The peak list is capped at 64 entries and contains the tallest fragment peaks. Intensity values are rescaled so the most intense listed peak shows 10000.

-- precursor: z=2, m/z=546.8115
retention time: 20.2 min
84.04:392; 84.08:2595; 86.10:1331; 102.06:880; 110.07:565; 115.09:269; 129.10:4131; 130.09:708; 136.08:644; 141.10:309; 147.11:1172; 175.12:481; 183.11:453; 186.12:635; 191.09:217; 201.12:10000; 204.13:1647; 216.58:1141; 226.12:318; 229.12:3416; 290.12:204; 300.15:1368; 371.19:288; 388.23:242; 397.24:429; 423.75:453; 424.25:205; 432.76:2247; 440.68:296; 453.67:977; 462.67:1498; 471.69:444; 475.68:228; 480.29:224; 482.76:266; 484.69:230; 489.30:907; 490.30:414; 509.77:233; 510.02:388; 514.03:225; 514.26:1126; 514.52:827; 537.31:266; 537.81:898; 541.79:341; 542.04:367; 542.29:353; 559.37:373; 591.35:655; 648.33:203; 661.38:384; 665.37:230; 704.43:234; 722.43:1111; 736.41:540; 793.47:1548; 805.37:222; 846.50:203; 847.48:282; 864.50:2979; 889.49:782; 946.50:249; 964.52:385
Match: DIAAYRAKGK
Reliability: near certain
Elemental formula: C48H81N15O14
Calculated monoisotopic mass: 1091.6087 Da
Intensity explained: 69%
Observed mass: 1091.608 Da
Matched peaks:
| m/z | ion |
|---|---|
| 147.11 | y1 |
| 204.13 | y2 |
| 559.37 | y5 |
| 722.43 | y6 |
| 793.47 | y7 |
| 397.24 | y7²⁺ |
| 864.50 | y8 |
| 432.76 | y8²⁺ |
| 489.30 | y9²⁺ |
| 229.12 | b2 |
| 300.15 | b3 |
| 371.19 | b4 |
| 889.49 | b8 |
| 946.50 | b9 |
| 129.10 | y1-H2O |
| 130.09 | y1-NH3 |
| 186.12 | y2-H2O |
| 847.48 | y8-NH3 |
| 201.12 | a2 |
| 537.81 | precursor-H2O²⁺ |
| 84.08 | K-NH3 immonium |
| 86.10 | L/I immonium |
| 136.08 | Y immonium |

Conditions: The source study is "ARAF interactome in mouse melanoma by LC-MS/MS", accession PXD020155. The sample was prepared from Mus musculus. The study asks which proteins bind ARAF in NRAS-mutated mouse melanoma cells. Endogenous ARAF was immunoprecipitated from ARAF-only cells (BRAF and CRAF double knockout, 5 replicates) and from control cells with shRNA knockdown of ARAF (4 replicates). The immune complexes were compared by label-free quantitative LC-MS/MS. Recorded for this sample: strain: NRAS-mutated mouse melanoma cells; material: cultured melanoma cells; medium: HAM F-12 with 10% fetal bovine serum; extract: anti-ARAF immunoprecipitation, on-bead tryptic digest. Cleaved with trypsin. The instrument was Q Exactive HF-X, and the fragmentation method was HCD.